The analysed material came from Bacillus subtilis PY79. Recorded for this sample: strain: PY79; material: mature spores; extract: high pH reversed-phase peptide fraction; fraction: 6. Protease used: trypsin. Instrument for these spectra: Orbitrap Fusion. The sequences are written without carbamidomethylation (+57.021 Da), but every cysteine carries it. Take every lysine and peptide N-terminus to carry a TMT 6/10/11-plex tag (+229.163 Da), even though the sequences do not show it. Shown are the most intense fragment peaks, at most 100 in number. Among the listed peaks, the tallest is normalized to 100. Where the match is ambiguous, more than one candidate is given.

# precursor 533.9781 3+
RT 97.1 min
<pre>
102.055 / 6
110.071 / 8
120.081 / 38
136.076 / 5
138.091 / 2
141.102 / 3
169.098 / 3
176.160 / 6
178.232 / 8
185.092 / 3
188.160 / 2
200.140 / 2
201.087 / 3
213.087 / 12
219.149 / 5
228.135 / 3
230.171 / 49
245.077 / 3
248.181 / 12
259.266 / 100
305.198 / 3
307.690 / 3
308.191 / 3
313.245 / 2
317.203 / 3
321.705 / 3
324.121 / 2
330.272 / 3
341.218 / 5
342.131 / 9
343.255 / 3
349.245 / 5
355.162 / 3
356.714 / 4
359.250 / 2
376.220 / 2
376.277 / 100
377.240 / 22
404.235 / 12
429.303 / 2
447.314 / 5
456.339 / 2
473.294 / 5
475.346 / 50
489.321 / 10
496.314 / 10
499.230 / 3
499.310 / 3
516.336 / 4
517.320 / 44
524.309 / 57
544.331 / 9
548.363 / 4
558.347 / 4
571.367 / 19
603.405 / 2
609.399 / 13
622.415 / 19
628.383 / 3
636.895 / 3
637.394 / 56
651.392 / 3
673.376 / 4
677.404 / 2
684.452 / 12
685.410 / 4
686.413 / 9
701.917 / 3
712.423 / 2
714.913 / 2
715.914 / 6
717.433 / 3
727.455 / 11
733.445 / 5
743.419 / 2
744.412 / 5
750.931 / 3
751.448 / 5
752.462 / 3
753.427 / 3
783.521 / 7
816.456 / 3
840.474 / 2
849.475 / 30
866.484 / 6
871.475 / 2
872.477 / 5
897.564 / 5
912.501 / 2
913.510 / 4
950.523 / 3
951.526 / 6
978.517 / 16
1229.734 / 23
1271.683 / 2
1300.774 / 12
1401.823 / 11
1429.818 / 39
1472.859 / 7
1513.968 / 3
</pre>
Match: FFLPDEFVK
Estimated confidence: 99%
Could also be: nothing close
PTMs: only the fixed ones; Theoretical neutral mass: 1598.9114 Da; Precursor error: +0.7 ppm; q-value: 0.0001; Taxon: Bacillus subtilis; Neutral mass: 1598.912 Da; Order not shown by the fragments: none
Ions assigned: E immonium at 102.055 | F immonium at 120.081 | internal PD-CO at 185.092 | internal PD at 213.087 | cleaved tag at 230.171 | internal DE at 245.077 | internal PDE-H2O at 324.121 | internal PDE at 342.131 | a1 at 349.245 | y1-NH3 at 359.250 | y1 at 376.277 | b1 at 377.240 | y2 at 475.346 | a2 at 496.314 | b2 at 524.309 | a3 at 609.399 | y3 at 622.415 | b3 at 637.394 | y4-H2O at 733.445 | b5 at 849.475 | y5 at 866.484 | a6 at 950.523 | b6 at 978.517